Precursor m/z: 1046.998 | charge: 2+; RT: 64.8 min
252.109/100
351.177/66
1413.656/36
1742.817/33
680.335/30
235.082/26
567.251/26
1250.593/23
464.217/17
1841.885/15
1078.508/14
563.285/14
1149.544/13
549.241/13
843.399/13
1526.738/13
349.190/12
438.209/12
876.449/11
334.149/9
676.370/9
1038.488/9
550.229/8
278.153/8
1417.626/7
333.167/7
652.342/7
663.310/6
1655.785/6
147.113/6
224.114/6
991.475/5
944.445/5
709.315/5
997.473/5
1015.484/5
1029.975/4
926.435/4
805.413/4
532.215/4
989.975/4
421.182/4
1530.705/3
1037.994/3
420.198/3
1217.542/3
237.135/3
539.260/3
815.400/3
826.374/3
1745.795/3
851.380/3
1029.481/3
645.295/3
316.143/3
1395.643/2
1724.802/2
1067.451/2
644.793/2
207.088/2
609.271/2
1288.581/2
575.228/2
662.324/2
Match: NHVSEIYTASDAEIVDAMK
Reliability: 0.99
Share of listed intensity explained: 96% | Bond coverage: 18 of 18 | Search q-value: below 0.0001 | Protein match: beta-hydroxyaspartate dehydratase (bhcB, A1B8Z2) | Residues whose order the peaks leave open: none
Annotated peaks: 252.109 (b2), 351.177 (b3), 1413.656 (y13), 1742.817 (y16), 680.335 (b6), 235.082 (b2-17), 567.251 (b5), 1250.593 (y12), 464.217 (y4), 1841.885 (y17), 1078.508 (y10), 563.285 (y5), 1149.544 (y11), 549.241 (b5-18), 843.399 (b7), 1526.738 (y14), 349.190 (y3), 438.209 (b4), 876.449 (y8), 334.149 (b3-17), 676.370 (y6), 1038.488 (precursor-17(2+)), 550.229 (b5-17), 278.153 (y2), 1417.626 (b13), 333.167 (b3-18), 652.342 (a6), 663.310 (b6-17), 1655.785 (y15), 147.113 (y1), 224.114 (a2), 991.475 (y9), 944.445 (b8), 709.315 (b13(2+)), 997.473 (b9-18), 1015.484 (b9), 926.435 (b8-18), 805.413 (y7), 989.975 (y18(2+)), 421.182 (b4-17), 1530.705 (b14), 1037.994 (precursor-18(2+)), 420.198 (b4-18), 1217.542 (b11), 237.135 (int HV), 539.260 (a5), 815.400 (a7), 826.374 (b7-17), 645.295 (b12(2+) M+1), 1395.643 (y13-18), 1724.802 (y16-18), 644.793 (b12(2+)), 609.271 (b11(2+)), 1288.581 (b12), 662.324 (b6-18)

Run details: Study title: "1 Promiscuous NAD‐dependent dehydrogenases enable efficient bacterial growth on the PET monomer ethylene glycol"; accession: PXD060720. The sample was prepared from Paracoccus denitrificans SD1. Conditions of this sample: material: cells. Digestion of the proteins employed trypsin. Mass spectrometer: Orbitrap Exploris 480. Fragmentation method: HCD.